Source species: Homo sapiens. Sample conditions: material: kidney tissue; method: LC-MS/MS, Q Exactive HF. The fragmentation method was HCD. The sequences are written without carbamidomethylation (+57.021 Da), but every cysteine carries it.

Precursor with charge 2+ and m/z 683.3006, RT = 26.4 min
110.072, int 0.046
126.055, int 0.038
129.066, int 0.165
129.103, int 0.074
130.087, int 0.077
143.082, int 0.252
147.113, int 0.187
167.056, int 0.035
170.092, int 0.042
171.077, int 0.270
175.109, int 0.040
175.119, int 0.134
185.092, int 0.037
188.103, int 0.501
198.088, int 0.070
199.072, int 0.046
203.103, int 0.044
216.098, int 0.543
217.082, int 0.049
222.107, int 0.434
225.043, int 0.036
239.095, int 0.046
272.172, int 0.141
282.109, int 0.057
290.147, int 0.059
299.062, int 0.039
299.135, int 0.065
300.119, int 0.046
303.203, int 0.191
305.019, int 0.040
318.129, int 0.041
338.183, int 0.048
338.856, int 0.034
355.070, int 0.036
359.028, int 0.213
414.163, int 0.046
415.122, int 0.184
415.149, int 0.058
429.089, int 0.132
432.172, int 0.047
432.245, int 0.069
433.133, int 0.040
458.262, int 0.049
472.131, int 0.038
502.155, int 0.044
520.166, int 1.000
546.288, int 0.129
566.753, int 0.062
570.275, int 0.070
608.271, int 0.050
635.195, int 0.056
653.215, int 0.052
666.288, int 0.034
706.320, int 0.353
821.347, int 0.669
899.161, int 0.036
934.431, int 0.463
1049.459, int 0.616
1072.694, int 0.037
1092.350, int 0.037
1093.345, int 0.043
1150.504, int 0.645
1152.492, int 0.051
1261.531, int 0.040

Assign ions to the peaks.
y1 +K (147.113), y3 +GV (303.203), y4 +E (432.245), y5 +N (546.288), y6 +C (706.320), y7 +D (821.347), y8 +L (934.431), y9 +D (1049.459), y10 +T (1150.504), b2 +NT (216.098), b4 +TD (432.172), y1-H2O (129.103), y1-NH3 (130.087), y10-H2O++ (566.753), b2-H2O (198.088), b2-NH3 (199.072), b3-H2O (299.135), b3-NH3 (300.119), b4-H2O (414.163), b4-NH3 (415.149), a2 (188.103), internal TT-CO (175.109), internal TT-H2O (185.092), internal TT (203.103), internal TD (217.082), internal TTD (318.129)

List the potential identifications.
NTTDLDCNEGVK
P(correct): 0.99

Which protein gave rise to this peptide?
Large ribosomal subunit protein mL37 (MRPL37, Q9BZE1), residues 360 to 371.

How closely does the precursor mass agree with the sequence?
m/z calculated: 683.3012. Resulting error: -0.9 ppm.

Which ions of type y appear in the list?
y1, y3, y4, y5, y6, y7, y8, y9 and y10.